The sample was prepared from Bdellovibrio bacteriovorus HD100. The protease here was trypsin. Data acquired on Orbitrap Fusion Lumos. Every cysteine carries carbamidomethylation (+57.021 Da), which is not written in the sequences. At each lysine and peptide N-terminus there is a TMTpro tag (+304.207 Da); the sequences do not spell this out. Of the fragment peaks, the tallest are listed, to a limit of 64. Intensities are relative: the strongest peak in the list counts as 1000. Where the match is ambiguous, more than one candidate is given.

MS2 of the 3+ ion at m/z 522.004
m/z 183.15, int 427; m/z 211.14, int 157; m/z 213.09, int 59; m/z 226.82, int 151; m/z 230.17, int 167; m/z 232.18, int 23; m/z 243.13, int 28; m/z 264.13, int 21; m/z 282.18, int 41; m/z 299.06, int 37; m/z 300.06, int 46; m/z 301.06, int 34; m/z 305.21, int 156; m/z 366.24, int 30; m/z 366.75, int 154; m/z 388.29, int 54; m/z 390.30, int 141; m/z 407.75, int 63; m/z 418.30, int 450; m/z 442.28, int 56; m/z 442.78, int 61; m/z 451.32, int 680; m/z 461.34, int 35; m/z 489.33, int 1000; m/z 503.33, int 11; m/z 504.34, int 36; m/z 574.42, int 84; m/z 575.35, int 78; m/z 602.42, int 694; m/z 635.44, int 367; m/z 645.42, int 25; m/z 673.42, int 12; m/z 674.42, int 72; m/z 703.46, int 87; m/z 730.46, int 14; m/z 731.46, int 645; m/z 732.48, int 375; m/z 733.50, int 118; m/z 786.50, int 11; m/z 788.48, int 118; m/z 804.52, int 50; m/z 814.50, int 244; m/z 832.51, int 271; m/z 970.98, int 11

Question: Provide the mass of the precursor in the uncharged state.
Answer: 1562.990 Da [(m/z − 1.00728) × 3].

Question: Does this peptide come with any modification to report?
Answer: No, there is none to report.

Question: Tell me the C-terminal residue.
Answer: Lysine, symbol K.

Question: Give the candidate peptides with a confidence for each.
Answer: IAIETPIAK
Est. probability: 99%
Alternative assignments: none

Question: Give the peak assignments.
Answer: y1 451.32; y3 635.44; y4^2 366.75; b1 418.30; b2 489.33; b3 602.42; b4 731.46; b5 832.51; y2-18 504.34; b5-18 814.50; a1 390.30; a2 461.34; a3 574.42; a4 703.46; a5 804.52; internal PI-28 183.15; internal PI 211.14; internal IE 243.13; internal PIA 282.18; intact tag 305.21